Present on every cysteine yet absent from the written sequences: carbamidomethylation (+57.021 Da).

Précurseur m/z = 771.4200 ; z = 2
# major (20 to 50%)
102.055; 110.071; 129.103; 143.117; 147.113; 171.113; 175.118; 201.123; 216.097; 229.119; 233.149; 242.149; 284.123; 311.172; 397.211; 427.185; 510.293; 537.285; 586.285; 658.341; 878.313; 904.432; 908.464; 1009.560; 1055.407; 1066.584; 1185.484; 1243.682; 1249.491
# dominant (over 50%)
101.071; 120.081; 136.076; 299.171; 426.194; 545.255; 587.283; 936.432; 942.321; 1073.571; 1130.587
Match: AVQLGPM(ox)LDAILER [good, 90%]
Calculated monoisotopic mass: 1540.8283 Da
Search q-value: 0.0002
Fragment matches:
imm. Q 101.071
imm. E 102.055
a2 143.117
b2 171.113
y1 175.118
b3 299.171
y9++ 537.285
y9 1073.571
y10 1130.587
y11 1243.682
Likely also present: QSLDPADLLIGHIGGM(ox)DCCAR, charge 3, m/z 772.35; its peaks: b2 216.097, y8 942.321, y9 1055.407, b10 1066.584, y11 1249.491

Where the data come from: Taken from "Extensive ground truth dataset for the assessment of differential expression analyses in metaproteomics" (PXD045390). Peptides were generated by digestion with trypsin. The fragmentation method was HCD, and the measurements were made on Orbitrap Exploris 480.